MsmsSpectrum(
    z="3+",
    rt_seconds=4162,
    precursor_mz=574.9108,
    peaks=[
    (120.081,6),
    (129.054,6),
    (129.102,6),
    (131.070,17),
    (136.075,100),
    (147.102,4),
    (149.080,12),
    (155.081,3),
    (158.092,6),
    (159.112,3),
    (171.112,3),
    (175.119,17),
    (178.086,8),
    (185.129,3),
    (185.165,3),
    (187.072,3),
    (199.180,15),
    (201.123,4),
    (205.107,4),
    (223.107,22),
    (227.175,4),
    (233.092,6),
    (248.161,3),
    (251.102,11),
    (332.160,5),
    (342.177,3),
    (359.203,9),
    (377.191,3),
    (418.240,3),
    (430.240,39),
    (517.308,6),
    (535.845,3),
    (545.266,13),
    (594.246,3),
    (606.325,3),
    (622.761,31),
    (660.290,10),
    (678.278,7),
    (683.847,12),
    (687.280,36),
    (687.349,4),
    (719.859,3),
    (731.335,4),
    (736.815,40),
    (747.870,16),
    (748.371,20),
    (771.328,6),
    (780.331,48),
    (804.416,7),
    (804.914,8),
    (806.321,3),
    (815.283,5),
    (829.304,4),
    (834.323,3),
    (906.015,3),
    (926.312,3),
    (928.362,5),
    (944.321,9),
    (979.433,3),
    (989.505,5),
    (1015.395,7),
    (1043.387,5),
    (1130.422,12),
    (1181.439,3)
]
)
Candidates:
1. YSVEGEFASADDAPSR with a sodium ion in place of a proton (+21.982 Da) (unlocalised) (probable, 90%)
Peak annotations: 120.08 is Imm-F | 136.08 is Imm-Y | 158.09 is y1-NH3 | 175.12 is y1 | 187.07 is internal-EG | 223.11 is a2 | 233.09 is b2-H2O | 251.10 is b2 | 332.16 is b3-H2O | 342.18 is y3-NH3 | 359.20 is y3 | 430.24 is y4 | 545.27 is y5 | 594.25 is y11(2+) | 622.76 is y12(2+) | 660.29 is y6 | 678.28 is y13-H2O(2+) | 687.28 is y13(2+) | 731.34 is y7 | 736.82 is y14(2+) | 771.33 is y15-H2O(2+) | 780.33 is y15(2+) | 834.32 is b7

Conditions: Sample species: Marchantia polymorpha. Protein digestion was performed with trypsin. MS2 spectra: HCD, acquired on Orbitrap Exploris 480.